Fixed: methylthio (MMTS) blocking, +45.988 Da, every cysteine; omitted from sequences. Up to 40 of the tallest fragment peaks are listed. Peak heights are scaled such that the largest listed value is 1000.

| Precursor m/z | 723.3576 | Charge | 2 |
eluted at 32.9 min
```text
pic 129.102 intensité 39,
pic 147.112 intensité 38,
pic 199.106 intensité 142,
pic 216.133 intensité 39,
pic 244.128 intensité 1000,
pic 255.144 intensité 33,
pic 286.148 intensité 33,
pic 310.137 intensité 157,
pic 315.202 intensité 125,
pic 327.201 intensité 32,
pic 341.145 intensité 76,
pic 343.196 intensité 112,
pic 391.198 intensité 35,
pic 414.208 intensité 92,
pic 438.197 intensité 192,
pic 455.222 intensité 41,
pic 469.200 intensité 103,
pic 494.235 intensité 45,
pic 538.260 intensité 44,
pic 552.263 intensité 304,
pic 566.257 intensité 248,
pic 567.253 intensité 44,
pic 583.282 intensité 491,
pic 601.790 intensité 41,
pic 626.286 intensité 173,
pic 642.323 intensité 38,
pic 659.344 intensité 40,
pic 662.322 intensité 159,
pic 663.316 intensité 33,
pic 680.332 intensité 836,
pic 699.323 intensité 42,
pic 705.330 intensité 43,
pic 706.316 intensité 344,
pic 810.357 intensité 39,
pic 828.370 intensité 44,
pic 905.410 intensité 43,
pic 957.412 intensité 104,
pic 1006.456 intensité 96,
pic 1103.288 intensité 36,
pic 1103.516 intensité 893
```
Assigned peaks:
| m/z | ion |
|---|---|
| 147.112 | y1 |
| 905.410 | y7 |
| 1006.456 | y8 |
| 1103.516 | y9 |
| 552.263 | y9++ |
| 601.790 | y10++ |
| 244.128 | b3 |
| 343.196 | b4 |
| 129.102 | y1-H2O |
| 642.323 | y11-H2O++ |
| 216.133 | a3 |
| 315.202 | a4 |
| 199.106 | int. PT |
| 699.323 | int. PTDEQK |
Candidates: {"SGVVPTDEQKEEK": "fairly high, 90%"}
Modified residues: none
Elemental formula: C60H100N16O25
Calculated mass: 1444.7046 Da
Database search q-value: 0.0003
Neutral mass: 1444.701 Da

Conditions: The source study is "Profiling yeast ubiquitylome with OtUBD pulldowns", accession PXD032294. This one is from Saccharomyces cerevisiae. Conditions of this sample: material: whole cell lysate, affinity pulldown eluate; medium: YPD; time: mid-exponential phase. Cleavage enzyme: trypsin. Spectrometer: Q Exactive.